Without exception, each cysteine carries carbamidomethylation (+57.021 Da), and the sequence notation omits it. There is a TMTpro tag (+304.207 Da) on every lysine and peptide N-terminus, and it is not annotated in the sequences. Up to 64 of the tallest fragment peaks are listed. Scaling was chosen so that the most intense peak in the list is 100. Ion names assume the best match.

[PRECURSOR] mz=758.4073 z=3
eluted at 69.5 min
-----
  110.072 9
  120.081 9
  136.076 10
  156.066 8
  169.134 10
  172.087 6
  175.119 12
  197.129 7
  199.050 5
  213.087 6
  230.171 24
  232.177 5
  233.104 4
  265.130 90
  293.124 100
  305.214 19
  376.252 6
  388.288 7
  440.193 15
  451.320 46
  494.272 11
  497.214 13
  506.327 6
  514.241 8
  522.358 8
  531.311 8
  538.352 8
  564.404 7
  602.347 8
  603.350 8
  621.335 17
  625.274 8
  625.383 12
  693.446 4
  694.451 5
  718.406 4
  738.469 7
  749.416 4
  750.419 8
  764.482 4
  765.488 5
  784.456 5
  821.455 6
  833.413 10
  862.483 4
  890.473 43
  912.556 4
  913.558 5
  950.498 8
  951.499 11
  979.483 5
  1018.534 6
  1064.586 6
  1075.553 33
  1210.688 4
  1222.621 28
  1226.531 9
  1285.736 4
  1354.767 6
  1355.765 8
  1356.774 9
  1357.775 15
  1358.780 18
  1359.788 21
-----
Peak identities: 136.076 -> imm Y; 305.214 -> whole tag; 376.252 -> b1; 451.320 -> y1; 538.352 -> y2; 621.335 -> b3; 625.383 -> y3; 738.469 -> y4; 833.413 -> b5; 1226.531 -> b8
Sequence: AMNPDYDDPVILSSK (0.99)
Mods: only the fixed ones
Molecular formula: C88[13C]14H163N19[15N]4O32S
Calculated mass: 2272.1906 Da
Error: +4.1 ppm
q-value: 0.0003
From protein: Developmentally-regulated G-protein 3 (DRG3, Q9SVA6)
Protein positions: 301-315
Species: Arabidopsis thaliana
Observed mass: 2272.200 Da
Residues whose order the peaks leave open: M2-N3, P4-D5, Y6-D8, P9-I11

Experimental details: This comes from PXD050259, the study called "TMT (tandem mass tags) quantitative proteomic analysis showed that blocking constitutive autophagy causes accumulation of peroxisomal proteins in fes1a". organism=Arabidopsis thaliana. Sample details: material: seedlings; medium: MS solid medium. Protease: trypsin. Acquired on Q Exactive HF with HCD.